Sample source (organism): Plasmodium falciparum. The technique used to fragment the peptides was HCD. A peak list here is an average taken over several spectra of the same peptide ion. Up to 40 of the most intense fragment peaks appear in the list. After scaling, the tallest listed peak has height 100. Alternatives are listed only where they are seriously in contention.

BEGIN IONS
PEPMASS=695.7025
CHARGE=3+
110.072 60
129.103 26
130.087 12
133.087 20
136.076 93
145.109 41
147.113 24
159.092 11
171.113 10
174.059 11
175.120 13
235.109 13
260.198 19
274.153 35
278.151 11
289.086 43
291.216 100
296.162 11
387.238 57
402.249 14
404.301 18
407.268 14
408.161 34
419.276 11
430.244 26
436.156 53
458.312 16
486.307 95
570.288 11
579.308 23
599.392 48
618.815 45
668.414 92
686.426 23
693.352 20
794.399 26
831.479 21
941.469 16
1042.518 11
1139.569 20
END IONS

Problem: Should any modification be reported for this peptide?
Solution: Yes, an iTRAQ 4-plex tag on the N-terminus, carbamidomethylation on C13 and an iTRAQ 4-plex tag on K15.

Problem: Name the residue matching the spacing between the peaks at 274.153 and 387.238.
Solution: The two peaks differ by 113.085; this matches leucine or isoleucine (L/I), residue mass 113.084.

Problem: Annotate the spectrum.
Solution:
  291.216 y1
  419.276 y2
  579.308 y3
  693.352 y4
  794.399 y5
  941.469 y6
  1042.518 y7
  1139.569 y8
  570.288 y8++
  618.815 y9++
  274.153 b1
  387.238 b2
  486.307 b3
  599.392 b4
  686.426 b5
  402.249 y2-NH3
  668.414 b5-H2O
  831.479 b6-H2O
  458.312 a3
  278.151 internal-PPT-H2O
  296.162 internal-PPT
  136.076 imm. Y
  145.109 intact tag

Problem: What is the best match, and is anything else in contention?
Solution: [iTRAQ4plex]-EIVLSYPPTFTNC[Carbamidomethyl]QK[iTRAQ4plex]
Probability correct: 0.99

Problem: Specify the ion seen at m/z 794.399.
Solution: The ion observed at m/z 794.399 is y5. It represents the last 5 residues (TNCQK), charge 1+.